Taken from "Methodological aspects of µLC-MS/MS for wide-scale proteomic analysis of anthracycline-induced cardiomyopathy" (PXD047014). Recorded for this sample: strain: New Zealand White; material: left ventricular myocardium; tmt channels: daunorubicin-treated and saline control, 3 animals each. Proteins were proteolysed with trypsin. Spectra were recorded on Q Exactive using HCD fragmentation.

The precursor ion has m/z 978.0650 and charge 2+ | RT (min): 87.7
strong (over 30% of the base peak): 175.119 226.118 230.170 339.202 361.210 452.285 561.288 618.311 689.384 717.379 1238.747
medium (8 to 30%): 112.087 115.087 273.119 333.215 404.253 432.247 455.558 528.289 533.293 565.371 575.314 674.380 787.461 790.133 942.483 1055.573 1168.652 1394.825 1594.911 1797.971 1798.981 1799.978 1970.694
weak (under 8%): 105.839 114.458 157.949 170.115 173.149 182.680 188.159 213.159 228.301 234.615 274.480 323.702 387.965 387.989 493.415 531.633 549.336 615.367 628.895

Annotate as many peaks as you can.
175.12 is y1 +R; 575.31 is y5; 674.38 is y6 +V; 787.46 is y7 +I; 1238.75 is y11; 1394.83 is y13 +GV; 1594.91 is y15 +AE; 361.21 is b1 +(tmt)-M; 432.25 is b2 +A; 561.29 is b3 +E; 618.31 is b4 +G; 717.38 is b5 +V; 942.48 is b7 +PQ; 1055.57 is b8 +L; 1168.65 is b9 +L; 273.12 is y2-NH3; 333.22 is a1; 404.25 is a2; 533.29 is a3; 689.38 is a5; 213.16 is internal IV; 226.12 is internal PQ; 339.20 is internal PQL; 452.29 is internal PQLL; 565.37 is internal PQLLI; 112.09 is immonium R-NH3; 230.17 is intact tag

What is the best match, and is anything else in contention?
(tmt)-MAEGVPQLLIVLTADR (confidence 99%)

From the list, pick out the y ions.
y1, y5, y6, y7, y11, y13 and y15.